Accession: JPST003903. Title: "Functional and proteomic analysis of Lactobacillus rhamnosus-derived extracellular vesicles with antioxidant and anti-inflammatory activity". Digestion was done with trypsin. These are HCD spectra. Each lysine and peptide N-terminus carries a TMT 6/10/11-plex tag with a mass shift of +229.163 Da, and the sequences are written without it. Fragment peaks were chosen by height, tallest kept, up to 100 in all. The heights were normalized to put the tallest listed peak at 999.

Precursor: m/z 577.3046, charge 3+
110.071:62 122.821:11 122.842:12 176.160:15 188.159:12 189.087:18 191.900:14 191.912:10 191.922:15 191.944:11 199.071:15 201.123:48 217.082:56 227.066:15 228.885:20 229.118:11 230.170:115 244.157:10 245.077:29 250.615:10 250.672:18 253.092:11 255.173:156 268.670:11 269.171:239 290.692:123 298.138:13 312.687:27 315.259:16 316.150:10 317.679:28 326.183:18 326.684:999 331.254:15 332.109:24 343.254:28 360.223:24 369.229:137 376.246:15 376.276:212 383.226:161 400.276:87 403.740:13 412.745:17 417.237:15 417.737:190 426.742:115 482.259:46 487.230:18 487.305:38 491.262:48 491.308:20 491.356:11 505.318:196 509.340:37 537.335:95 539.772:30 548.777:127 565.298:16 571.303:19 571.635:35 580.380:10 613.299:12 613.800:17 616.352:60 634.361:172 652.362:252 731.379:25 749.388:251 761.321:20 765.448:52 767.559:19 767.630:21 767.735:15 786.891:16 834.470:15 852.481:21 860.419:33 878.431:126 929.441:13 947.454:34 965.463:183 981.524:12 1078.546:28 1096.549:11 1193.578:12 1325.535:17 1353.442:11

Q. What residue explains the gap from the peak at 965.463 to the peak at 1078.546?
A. gap=113.083; residue=leucine or isoleucine (L/I); residue mass=113.084

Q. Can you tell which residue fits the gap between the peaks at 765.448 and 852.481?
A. Peak-to-peak difference 87.033; matches serine (S), residue mass 87.032.

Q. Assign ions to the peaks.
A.
y1 +K	376.276
y2 +E	505.318
y3 +E	634.361
y4 +D	749.388
y5 +E	878.431
y6 +S	965.463
y7 +L	1078.546
y7^2+	539.772
y8 +D	1193.578
b1 +L	343.254
b2 +G	400.276
b3 +H	537.335
b3^2+	269.171
b4 +D	652.362
b4^2+	326.684
b5 +L	765.448
b5^2+	383.226
b6 +S	852.481
b6^2+	426.742
b7 +E	981.524
b7^2+	491.262
b8 +D	1096.549
b8^2+	548.777
b9^2+ +E	613.299
y2-H2O	487.305
y2-H2O^2+	244.157
y3-H2O	616.352
y4-H2O	731.379
y5-H2O	860.419
y6-H2O	947.454
b6-H2O	834.470
b6-H2O^2+	417.737
b7-H2O^2+	482.259
a1	315.259
a3	509.340
precursor-H2O^3+	571.303
precursor-NH3^3+	571.635
int SE-CO	189.087
int SE-H2O	199.071
int LS	201.123
int SE	217.082
int ED-H2O	227.066
int DL	229.118
int ED	245.077
int HD	253.092
int DLS-H2O	298.138
int DLS	316.150
int SED	332.109
immonium H	110.071
tag ion	230.170
b9^2+ isotope	613.800

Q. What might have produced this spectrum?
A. LGHDLSEDEEK
Estimated probability: 0.99